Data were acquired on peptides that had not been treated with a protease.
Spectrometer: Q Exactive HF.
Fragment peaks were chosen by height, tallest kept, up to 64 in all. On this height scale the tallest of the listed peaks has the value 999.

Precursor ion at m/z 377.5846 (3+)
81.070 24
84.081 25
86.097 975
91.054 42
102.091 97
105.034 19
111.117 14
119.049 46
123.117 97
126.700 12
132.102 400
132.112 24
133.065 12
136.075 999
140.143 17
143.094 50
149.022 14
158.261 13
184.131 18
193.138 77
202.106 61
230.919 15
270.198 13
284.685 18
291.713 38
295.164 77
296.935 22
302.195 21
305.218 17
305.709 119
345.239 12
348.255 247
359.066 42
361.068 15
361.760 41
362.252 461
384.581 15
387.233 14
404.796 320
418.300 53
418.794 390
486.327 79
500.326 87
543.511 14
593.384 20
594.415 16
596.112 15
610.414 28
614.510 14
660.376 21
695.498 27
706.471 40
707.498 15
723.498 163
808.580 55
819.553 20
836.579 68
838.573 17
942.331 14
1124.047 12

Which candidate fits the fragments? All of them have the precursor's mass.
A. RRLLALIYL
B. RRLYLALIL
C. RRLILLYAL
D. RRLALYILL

Answer: A
Matched fragment ions of the b and y series: 9 for A, 2 for B, 3 for C and 4 for D.

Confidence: confident
Marked peaks: immonium L/I = 86.097, y1 = 132.102, immonium Y = 136.075, y2 = 295.164, b5^2 = 305.709, b6^2 = 362.252, b7^2 = 418.794, b8^2 = 500.326, b5-NH3 = 593.384, b5 = 610.414, a6 = 695.498, b6-NH3 = 706.471, b6 = 723.498, b7-NH3 = 819.553, b7 = 836.579